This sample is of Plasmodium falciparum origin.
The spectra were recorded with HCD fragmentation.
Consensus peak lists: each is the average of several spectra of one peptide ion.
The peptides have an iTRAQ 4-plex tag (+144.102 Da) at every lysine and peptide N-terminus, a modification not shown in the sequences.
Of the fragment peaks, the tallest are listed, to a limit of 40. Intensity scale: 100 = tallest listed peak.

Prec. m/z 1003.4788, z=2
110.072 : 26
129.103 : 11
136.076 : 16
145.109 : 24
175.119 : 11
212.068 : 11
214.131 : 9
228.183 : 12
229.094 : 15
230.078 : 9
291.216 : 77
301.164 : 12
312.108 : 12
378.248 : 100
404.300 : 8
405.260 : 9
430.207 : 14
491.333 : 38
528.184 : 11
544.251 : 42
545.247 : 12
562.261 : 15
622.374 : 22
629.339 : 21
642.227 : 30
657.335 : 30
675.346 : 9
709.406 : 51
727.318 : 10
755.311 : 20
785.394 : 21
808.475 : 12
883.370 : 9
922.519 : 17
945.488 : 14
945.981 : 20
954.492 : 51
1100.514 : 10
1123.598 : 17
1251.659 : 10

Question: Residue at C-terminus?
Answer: That is lysine (K).

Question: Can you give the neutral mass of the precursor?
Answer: That works out to 2004.943 Da: (m/z − 1.00728) × 2.

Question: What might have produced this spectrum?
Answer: S(+79.97)SENIQSNNVSMISK (strong, 85%) / SS(+79.97)ENIQSNNVSMISK (very weak, 15%)

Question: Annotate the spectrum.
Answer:
intact tag	145.109
internal NN	229.094
y1	291.216
b2-H3PO4	301.164
b1	312.108
y2	378.248
b3-H3PO4	430.207
y3	491.333
b3	528.184
b4-H3PO4	544.251
b4-H3PO4 isotope	545.247
y4	622.374
b4	642.227
b5-H3PO4	657.335
y5	709.406
a5	727.318
b5	755.311
b6-H3PO4	785.394
y6	808.475
b6	883.370
y7	922.519
parent-H3PO4++	954.492
b9-H3PO4	1100.514
y9	1123.598
y10	1251.659

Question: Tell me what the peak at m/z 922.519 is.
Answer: mz=922.519; ion=y7; description=the last 7 residues (NVSMISK), charge 1+